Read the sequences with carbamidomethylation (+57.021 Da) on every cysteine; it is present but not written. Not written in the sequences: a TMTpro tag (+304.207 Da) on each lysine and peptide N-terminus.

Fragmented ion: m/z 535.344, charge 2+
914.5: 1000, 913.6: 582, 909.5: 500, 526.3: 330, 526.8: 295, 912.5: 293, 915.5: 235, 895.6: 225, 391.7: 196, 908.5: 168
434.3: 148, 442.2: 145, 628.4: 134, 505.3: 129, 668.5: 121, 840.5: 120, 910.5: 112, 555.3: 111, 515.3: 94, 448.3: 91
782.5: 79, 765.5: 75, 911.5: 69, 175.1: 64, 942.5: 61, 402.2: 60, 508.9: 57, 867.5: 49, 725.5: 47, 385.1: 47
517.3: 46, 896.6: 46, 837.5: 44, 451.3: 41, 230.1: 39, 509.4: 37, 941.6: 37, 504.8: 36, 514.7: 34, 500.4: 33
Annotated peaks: parent-H2O 2+ 526.3, b6 895.6, b5 2+ 391.7, b1 442.2, y6 628.4, b3 668.5, b2 555.3, y5 515.3, b6 2+ 448.3, b5 782.5, y1 175.1, y4 402.2, a6 867.5, b4 725.5, y4-NH3 385.1, b6 M+1 896.6
Ranking: {"HLLGGIR": "possible", "HLLGGLR": "possible"}
The I/L forms fit the peaks equally well.

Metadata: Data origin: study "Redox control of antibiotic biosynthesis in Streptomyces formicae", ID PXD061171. The specimen is from Streptomyces formicae. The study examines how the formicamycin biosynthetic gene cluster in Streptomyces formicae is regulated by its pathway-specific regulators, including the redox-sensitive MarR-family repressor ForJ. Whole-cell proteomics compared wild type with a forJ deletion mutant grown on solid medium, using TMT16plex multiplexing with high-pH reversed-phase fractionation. The sample: material: whole-cell biomass; medium: SFM agar; time: 5 days growth. Digestion protease: trypsin. Recorded with CID fragmentation (instrument: Orbitrap Eclipse). Fragment masses are of low resolution, good to about 0.5 m/z.